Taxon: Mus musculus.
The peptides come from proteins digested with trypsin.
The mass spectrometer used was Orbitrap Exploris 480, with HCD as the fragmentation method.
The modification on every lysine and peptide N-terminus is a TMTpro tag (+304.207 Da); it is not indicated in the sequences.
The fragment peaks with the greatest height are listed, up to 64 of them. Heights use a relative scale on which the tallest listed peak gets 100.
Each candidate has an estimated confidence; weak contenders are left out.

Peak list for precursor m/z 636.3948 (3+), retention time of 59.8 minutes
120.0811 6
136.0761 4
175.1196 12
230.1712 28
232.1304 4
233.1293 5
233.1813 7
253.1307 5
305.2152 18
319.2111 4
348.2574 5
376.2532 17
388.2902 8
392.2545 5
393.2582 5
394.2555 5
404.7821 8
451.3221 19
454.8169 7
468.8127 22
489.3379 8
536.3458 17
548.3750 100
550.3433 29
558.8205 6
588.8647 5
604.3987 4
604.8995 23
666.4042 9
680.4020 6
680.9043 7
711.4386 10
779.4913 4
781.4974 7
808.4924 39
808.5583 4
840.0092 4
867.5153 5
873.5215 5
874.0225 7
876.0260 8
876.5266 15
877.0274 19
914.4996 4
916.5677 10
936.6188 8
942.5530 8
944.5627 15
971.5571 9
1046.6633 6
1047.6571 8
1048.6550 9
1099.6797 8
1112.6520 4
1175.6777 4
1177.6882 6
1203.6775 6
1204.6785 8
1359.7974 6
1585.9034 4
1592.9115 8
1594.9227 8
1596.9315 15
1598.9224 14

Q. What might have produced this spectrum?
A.
#1 AKQYPYPK | 0.99

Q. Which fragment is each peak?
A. 136.0761 is imm(Y); 305.2152 is whole tag; 348.2574 is a1; 376.2532 is b1; 404.7821 is b2^2; 451.3221 is y1; 468.8127 is b3^2; 548.3750 is y2; 550.3433 is b4^2; 680.4020 is b6^2; 680.9043 is b6^2 M+1; 711.4386 is y3; 808.4924 is y4; 808.5583 is b2; 936.6188 is b3; 971.5571 is y5; 1099.6797 is b4; 1359.7974 is b6

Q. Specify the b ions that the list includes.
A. b1, b2, b3, b4 and b6.

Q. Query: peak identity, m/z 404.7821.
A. The identity of the m/z 404.7821 peak is b2^2: the first 2 residues (AK), charge 2+.

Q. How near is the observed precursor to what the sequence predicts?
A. Against the calculated m/z of 636.3905, the error is +6.7 ppm.

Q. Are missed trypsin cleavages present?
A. The count is 1, after K2.